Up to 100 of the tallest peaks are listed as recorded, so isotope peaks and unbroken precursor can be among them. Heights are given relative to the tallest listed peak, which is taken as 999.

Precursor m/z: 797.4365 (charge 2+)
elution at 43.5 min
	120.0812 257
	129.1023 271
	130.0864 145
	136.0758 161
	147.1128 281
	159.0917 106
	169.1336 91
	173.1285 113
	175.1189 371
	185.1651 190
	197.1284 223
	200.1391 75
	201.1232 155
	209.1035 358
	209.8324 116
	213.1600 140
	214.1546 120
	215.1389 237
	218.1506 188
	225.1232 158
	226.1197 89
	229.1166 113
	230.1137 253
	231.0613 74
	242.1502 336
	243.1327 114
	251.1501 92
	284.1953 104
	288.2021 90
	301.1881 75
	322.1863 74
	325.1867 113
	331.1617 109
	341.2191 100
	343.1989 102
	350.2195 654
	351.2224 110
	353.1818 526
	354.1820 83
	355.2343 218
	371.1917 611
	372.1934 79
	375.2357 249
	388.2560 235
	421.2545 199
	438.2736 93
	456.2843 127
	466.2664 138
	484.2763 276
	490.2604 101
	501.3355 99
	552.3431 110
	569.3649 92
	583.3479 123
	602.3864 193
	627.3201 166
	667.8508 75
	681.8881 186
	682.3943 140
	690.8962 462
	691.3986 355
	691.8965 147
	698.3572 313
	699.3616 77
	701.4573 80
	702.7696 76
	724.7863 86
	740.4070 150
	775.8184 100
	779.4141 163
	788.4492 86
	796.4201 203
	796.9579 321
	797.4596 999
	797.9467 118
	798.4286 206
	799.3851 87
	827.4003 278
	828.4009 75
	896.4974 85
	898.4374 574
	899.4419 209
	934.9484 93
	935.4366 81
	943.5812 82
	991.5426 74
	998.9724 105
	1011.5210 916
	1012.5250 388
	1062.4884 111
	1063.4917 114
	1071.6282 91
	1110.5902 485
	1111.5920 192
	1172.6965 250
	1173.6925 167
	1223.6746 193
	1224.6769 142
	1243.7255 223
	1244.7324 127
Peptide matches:
- ELQLVLAEAHDSLR 0.99
Molecular formula: C69H116N20O23
Theoretical neutral mass: 1592.8522 Da
Mass error: +3.9 ppm
Intensity explained: 40%
Bonds covered: 12 of 13
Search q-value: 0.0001
Protein: Microtubule cross-linking factor 2 (MTCL2, O94964)
Taxon: Homo sapiens
Precursor neutral mass: 1592.858 Da
Order not shown by the fragments: E1-L2
Annotated peaks: 175.1189 y1, 288.2021 y2, 375.2357 y3, 490.2604 y4, 627.3201 y5, 698.3572 y6, 827.4003 y7, 898.4374 y8, 1011.5210 y9, 1110.5902 y10, 1223.6746 y11, 243.1327 b2, 371.1917 b3, 484.2763 b4, 583.3479 b5, 667.8508 y12-NH3²⁺, 225.1232 b2-H2O, 353.1818 b3-H2O, 466.2664 b4-H2O, 215.1389 a2, 343.1989 a3, 456.2843 a4, 284.1953 VLA internal, 341.2191 QLV internal, 355.2343 LQL internal, 354.1820 b3-H2O+i, 372.1934 b3+i, 699.3616 y6+i, 828.4009 y7+i, 899.4419 y8+i, 1012.5250 y9+i, 1111.5920 y10+i, 1224.6769 y11+i

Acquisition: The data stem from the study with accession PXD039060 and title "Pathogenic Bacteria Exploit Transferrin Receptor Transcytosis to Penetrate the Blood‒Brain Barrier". organism=Homo sapiens. Sample details: strain: HBMEC (human brain microvascular endothelial cells). The protein sample was treated with trypsin for digestion. Fragmentation: HCD; instrument: Q Exactive HF.